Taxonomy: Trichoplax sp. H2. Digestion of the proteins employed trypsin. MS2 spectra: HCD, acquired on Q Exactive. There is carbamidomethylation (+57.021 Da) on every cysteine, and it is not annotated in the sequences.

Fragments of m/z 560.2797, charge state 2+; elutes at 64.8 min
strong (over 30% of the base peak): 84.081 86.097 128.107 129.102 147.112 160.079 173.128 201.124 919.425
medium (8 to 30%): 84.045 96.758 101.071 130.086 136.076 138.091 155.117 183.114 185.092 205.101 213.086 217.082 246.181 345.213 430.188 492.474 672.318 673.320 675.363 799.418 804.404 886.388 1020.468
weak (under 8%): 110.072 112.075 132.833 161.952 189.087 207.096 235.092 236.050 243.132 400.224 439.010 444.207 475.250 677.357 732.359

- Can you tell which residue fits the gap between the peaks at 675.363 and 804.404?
  The two peaks differ by 129.041; this matches glutamate (E), residue mass 129.043.

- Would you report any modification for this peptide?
  The answer is no.

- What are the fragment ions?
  {"imm(E-H2O)": 84.045, "imm(K-NH3)": 84.081, "imm(L/I)": 86.097, "y_1-H2O": 129.102, "y_1-NH3": 130.086, "y_1": 147.112, "a_2": 173.128, "b_2-H2O": 183.114, "internal TD-CO": 189.087, "b_2": 201.124, "internal TD": 217.082, "y_2": 246.181, "internal SIND": 430.188, "internal ESIN": 444.207, "y_4": 475.250, "y_6": 675.363, "y_7": 804.404, "y_8": 919.425, "y_9": 1020.468}

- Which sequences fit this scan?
  VTDESINDVK
Match confidence: 99%

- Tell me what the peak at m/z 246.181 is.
  The signal at m/z 246.181 corresponds to y_2, namely the last 2 residues (VK), charge 1+.